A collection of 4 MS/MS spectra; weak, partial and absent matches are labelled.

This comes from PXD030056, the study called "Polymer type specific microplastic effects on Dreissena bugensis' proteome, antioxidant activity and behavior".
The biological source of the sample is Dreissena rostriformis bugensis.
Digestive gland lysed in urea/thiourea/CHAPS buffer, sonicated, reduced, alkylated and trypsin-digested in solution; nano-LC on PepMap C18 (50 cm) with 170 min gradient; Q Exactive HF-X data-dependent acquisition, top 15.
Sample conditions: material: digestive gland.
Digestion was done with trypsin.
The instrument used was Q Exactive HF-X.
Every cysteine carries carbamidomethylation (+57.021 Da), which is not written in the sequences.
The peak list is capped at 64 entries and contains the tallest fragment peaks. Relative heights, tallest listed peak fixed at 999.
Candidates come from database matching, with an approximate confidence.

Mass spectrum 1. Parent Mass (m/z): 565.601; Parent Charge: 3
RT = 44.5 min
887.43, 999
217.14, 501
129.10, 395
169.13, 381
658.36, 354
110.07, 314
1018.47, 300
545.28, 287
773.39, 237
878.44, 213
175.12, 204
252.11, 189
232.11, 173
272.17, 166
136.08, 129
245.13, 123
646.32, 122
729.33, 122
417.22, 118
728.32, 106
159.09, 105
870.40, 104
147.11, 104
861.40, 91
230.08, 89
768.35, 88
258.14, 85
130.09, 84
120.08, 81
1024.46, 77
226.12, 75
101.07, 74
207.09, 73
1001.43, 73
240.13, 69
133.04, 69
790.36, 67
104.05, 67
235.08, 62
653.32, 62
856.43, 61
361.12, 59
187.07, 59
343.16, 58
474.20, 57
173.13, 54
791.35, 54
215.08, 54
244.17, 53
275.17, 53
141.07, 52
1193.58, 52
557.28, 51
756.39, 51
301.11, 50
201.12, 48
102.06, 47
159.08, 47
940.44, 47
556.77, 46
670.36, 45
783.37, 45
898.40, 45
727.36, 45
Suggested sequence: INDAEKYAAEDEAQK 99%
Molecular formula: C71H111N19O29 | Theoretical neutral mass: 1693.7795 Da | Protein match: Uncharacterized protein (DPMN_156142, A0A9D4FP92) | Precursor neutral mass: 1693.781 Da
Identified fragments: b8-H2O = 887.43, y1-H2O = 129.10, imm Y = 136.08, y1 = 147.11, y8 = 861.40, y2-NH3 = 258.14, y1-NH3 = 130.09, y9 = 1024.46, imm Q = 101.07, y7 = 790.36, b6-H2O = 653.32, b3 = 343.16, y14²⁺ = 791.35, y2 = 275.17, int. NDA = 301.11, imm E = 102.06

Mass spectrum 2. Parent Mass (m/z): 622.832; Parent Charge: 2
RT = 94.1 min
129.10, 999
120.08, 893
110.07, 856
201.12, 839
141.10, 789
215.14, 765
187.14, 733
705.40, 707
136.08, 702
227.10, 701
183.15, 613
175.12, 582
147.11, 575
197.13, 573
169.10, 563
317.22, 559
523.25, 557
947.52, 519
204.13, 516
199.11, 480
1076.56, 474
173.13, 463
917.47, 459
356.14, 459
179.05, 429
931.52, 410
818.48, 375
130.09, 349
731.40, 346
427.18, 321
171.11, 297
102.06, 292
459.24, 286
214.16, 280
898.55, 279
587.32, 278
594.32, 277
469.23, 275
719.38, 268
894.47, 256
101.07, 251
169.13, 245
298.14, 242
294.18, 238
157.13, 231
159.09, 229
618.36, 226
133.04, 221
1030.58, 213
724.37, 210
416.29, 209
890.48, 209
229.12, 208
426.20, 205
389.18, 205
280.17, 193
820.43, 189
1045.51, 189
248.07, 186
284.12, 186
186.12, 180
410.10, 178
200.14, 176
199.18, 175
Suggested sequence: APEEISAMVLGK 99%
Molecular formula: C54H93N13O18S | Theoretical neutral mass: 1243.6482 Da | Protein match: Uncharacterized protein (DPMN_156142, A0A9D4FP92) | Precursor neutral mass: 1243.649 Da
Identified fragments: y1-H2O = 129.10, a2 = 141.10, y7 = 705.40, y1 = 147.11, b2 = 169.10, y3 = 317.22, y9 = 947.52, y2 = 204.13, y10 = 1076.56, int. PEE = 356.14, y8 = 818.48, y1-NH3 = 130.09, b4 = 427.18, imm E = 102.06, y11²⁺ = 587.32, int. PEEI = 469.23, b3 = 298.14, y6 = 618.36, y4 = 416.29, int. SAMV = 389.18, y2-H2O = 186.12

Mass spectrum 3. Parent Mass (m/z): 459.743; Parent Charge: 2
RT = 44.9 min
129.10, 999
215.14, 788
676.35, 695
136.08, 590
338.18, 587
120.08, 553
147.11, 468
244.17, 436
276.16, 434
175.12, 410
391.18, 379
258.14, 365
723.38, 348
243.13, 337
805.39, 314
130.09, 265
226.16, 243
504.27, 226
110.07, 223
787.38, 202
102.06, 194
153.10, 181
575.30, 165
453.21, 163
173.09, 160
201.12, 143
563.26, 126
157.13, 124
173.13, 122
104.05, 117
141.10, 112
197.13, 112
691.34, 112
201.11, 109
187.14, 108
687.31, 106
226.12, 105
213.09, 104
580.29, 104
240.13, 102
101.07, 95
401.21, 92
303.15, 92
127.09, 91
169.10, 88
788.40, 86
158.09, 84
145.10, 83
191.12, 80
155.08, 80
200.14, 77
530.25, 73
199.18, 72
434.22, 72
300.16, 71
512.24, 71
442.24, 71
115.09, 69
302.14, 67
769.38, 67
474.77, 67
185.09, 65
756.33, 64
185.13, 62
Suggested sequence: IETALDEK 99%
Molecular formula: C39H67N9O16 | Theoretical neutral mass: 917.4706 Da | Protein match: Uncharacterized protein (DPMN_156142, A0A9D4FP92) | Precursor neutral mass: 917.471 Da
Identified fragments: y1-H2O = 129.10, a2 = 215.14, y6 = 676.35, y1 = 147.11, y2 = 276.16, y3 = 391.18, y2-H2O = 258.14, b2 = 243.13, y7 = 805.39, y1-NH3 = 130.09, y4 = 504.27, y7-H2O = 787.38, imm E = 102.06, y5 = 575.30, int. TALD = 401.21, int. ALD = 300.16, int. ETA = 302.14

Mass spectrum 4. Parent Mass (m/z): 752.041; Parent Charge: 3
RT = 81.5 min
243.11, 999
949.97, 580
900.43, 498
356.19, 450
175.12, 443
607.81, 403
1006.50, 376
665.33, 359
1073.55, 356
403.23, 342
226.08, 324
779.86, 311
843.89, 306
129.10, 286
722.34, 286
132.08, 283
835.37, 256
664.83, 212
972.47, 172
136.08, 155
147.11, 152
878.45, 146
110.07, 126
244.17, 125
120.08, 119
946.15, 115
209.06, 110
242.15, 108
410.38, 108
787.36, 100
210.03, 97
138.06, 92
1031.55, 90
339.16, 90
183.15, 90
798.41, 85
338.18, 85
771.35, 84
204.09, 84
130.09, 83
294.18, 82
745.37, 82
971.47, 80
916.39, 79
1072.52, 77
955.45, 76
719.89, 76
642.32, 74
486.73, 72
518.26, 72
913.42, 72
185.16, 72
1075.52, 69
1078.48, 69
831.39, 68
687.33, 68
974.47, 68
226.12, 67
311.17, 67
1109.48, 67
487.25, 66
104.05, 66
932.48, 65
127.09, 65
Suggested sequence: NQIVIQN[Deamidated]DNNRLSPEDIDR 70%; or NQIVIQNDN[Deamidated]NRLSPEDIDR 25%
Protein match: Uncharacterized protein (DPMN_156142, A0A9D4FP92) | Precursor neutral mass: 2253.101 Da
Identified fragments (top candidate): b2 = 243.11, y16²⁺ = 949.97, y15²⁺ = 900.43, b3 = 356.19, y1 = 175.12, y10²⁺ = 607.81, y17²⁺ = 1006.50, y3 = 403.23, b2-NH3 = 226.08, y13²⁺ = 779.86, y14²⁺ = 843.89, y12²⁺ = 722.34, y14-NH3²⁺ = 835.37, y11²⁺ = 664.83, int. QI = 242.15, b3-NH3 = 339.16, b3-H2O = 338.18, y13-NH3²⁺ = 771.35, y4 = 518.26, y7 = 831.39, b17-NH3²⁺ = 974.47